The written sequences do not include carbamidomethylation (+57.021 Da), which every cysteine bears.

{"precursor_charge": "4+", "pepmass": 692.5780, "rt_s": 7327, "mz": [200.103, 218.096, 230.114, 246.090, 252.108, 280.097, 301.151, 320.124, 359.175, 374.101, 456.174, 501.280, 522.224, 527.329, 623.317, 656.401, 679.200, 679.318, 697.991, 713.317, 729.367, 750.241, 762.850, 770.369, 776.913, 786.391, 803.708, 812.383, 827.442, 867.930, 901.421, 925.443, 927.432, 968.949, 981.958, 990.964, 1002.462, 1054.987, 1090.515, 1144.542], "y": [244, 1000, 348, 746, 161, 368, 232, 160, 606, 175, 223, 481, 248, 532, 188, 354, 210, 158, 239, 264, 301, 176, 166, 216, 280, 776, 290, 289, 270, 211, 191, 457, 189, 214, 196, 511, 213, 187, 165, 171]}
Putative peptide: NMITGAAQMDGAILVVAATDGPMPQTR and a calcium ion in place of two protons (+37.947 Da), position not fixed by the fragments
Match probability: 40%
Neutral mass: 2766.283 Da
Annotated peaks: 218.096 = a2; 786.391 = y7; 246.090 = b2; 359.175 = b3; 990.964 = y19^2; 501.280 = y4; 925.443 = y18^2; 230.114 = QT internal; 729.367 = y6; 200.103 = AQ internal; 301.151 = TGAA internal; 1002.462 = y9; 981.958 = y19-H2O^2; 901.421 = y8; 1054.987 = y20^2; 1144.542 = y11; 1090.515 = y21^2

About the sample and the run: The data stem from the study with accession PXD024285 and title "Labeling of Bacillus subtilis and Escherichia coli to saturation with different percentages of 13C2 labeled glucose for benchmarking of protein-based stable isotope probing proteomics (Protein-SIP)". The study covers Escherichia coli and Bacillus subtilis subsp. subtilis 6051-HGW. Sample details: strain: K12; material: cells; medium: M9 minimal medium with glucose; treatment: glucose-2-13C labeling; dose: 0% 13C2 glucose (natural abundance). Digestion: trypsin. These are HCD spectra acquired on Q Exactive Plus.